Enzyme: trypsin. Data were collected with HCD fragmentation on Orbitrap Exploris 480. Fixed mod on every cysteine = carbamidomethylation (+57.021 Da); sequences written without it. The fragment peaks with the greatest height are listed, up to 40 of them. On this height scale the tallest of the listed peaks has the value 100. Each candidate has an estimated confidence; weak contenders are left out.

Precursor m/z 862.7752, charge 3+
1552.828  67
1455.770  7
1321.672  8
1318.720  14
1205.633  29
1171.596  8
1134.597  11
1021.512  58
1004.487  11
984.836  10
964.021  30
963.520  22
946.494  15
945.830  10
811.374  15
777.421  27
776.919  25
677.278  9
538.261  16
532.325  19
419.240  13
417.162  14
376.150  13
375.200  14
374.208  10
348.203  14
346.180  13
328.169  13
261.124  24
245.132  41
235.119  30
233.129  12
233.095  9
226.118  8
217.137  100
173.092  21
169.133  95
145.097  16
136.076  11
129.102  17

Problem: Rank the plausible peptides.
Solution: LMTAEDPYIPHIALPICLYNNK (near certain)

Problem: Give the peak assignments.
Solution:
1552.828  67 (y_13+)
1455.770  7 (y_12+)
1321.672  8 (none)
1318.720  14 (y_11+)
1205.633  29 (y_10+)
1171.596  8 (y_20++)
1134.597  11 (y_9+)
1021.512  58 (y_8+)
1004.487  11 (y_8-NH3+)
984.836  10 (none)
964.021  30 (y_16++ M+1)
963.520  22 (y_16++)
946.494  15 (none)
945.830  10 (none)
811.374  15 (y_6+)
777.421  27 (y_13++ M+1)
776.919  25 (y_13++)
677.278  9 (none)
538.261  16 (y_4+)
532.325  19 (internal-PHIAL)
419.240  13 (internal-PHIA)
417.162  14 (internal-TAED)
376.150  13 (internal-DPY)
375.200  14 (y_3+)
374.208  10 (internal-PYI)
348.203  14 (internal-IPH)
346.180  13 (b_3+)
328.169  13 (b_3-H2O+)
261.124  24 (y_4-NH3++)
245.132  41 (b_2+)
235.119  30 (internal-PH)
233.129  12 (none)
233.095  9 (internal-MT)
226.118  8 (none)
217.137  100 (a_2+)
173.092  21 (internal-TA)
169.133  95 (none)
145.097  16 (internal-TA-CO)
136.076  11 (immonium Y)
129.102  17 (y_1-H2O+)

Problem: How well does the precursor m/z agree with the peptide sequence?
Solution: The calculated value is m/z 862.7747, and the resulting error is +0.6 ppm.

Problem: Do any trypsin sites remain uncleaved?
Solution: No, none.

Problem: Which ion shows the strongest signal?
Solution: At m/z 217.137 the ion is a_2+, which denotes the first 2 residues (LM), charge 1+, minus CO.